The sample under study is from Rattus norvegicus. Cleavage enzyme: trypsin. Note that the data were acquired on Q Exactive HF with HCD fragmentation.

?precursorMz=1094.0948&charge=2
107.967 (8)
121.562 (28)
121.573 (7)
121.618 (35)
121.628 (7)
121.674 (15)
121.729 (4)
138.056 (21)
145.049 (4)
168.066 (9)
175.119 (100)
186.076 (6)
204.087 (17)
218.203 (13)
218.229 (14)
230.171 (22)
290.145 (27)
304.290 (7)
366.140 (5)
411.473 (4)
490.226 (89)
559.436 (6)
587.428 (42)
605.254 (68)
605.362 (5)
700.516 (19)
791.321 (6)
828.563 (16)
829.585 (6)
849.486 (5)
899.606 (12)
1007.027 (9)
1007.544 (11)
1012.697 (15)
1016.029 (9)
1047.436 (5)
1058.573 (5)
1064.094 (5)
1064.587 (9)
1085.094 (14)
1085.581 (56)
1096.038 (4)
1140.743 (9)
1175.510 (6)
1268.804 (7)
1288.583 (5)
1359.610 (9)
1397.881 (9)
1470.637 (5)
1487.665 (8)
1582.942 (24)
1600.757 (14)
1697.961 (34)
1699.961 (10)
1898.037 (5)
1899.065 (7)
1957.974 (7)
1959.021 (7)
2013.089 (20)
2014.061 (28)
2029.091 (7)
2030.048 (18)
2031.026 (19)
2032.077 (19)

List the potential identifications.
[+229.1629]-K[+229.1629]IQALQQQADDAEDR
Estimated probability: 0.99

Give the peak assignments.
175.119: y1
230.171: intact tag
290.145: y2
490.226: y4
559.436: a1
587.428: b1
605.254: y5
700.516: b2
791.321: y7
828.563: b3
849.486: b11^2
899.606: b4
1007.027: b14^2
1012.697: b5
1047.436: y9
1085.094: precursor-18^2
1085.581: precursor-17^2
1140.743: b6
1175.510: y10
1268.804: b7
1288.583: y11
1359.610: y12
1470.637: y13-17
1487.665: y13
1582.942: b10
1600.757: y14
1697.961: b11
1898.037: b13
2013.089: b14